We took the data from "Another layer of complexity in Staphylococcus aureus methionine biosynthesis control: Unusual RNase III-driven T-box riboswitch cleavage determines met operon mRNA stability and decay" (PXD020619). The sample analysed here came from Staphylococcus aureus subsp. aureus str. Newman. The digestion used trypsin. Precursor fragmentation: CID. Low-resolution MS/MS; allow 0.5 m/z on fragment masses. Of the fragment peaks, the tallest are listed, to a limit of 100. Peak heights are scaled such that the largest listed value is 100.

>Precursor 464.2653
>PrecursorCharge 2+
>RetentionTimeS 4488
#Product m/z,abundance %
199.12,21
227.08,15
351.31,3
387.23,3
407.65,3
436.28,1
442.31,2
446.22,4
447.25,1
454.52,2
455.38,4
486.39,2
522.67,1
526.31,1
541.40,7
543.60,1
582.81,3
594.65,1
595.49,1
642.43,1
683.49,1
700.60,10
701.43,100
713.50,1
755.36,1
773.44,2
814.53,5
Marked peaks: [(199.12, "a2"), (227.08, "b2"), (351.31, "y5 2+"), (387.23, "b3"), (407.65, "y6 2+"), (446.22, "a4"), (454.52, "y3"), (455.38, "parent-H2O 2+"), (541.40, "y4"), (701.43, "y5"), (773.44, "b6"), (814.53, "y6")]
Likeliest peptide: LIC(cam)SWLK(+8) - 0.99
Modified residues: carbamidomethylation on C3 and a heavy SILAC label on K7
Molecular formula: C37[13C]6H70N8[15N]2O10S
Error: +2.3 ppm
Explained intensity: 85%
Cleavages seen: 5 of 6
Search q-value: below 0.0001
Protein: Inositol monophosphatase family protein (NWMN_2212, A0A0H3KA34)
Residues: 12-18
Precursor neutral mass: 926.516 Da
Stretches of unproven order: W5-L6